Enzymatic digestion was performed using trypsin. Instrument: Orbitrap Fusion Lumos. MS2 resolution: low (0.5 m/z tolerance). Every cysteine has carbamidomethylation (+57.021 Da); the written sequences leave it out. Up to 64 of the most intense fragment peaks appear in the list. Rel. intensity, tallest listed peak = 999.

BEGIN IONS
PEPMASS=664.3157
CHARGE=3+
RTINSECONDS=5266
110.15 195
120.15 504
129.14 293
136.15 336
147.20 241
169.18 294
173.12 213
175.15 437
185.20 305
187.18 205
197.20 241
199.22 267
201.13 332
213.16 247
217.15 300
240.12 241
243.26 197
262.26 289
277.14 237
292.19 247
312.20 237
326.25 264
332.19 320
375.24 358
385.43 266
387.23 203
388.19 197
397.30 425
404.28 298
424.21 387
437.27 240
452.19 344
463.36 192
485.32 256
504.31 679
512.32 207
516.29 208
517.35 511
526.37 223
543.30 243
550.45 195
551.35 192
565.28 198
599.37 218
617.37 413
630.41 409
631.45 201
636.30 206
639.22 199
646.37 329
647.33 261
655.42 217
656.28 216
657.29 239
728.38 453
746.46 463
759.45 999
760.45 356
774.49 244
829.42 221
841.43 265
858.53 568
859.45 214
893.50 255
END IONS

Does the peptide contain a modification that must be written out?
Yes, list oxidation on M11.

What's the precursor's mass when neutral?
The m/z less the proton mass (1.00728), all multiplied by 3, is 1989.925 Da.

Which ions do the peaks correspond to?
175.15 (y1); 262.26 (y2); 375.24 (y3); 504.31 (y4); 617.37 (y5); 746.46 (y6); 893.50 (y7); 217.15 (b2); 332.19 (b3); 657.29 (b6); 728.38 (b7); 841.43 (b8); 599.37 (y5-H2O)

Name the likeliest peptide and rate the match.
TDDPVEAIEQM[Oxidation]EIELSR
How sure: 0.99

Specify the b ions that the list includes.
b2, b3, b6, b7 and b8.

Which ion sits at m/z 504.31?
m/z 504.31 represents y4, namely the last 4 residues (ELSR), charge 1+.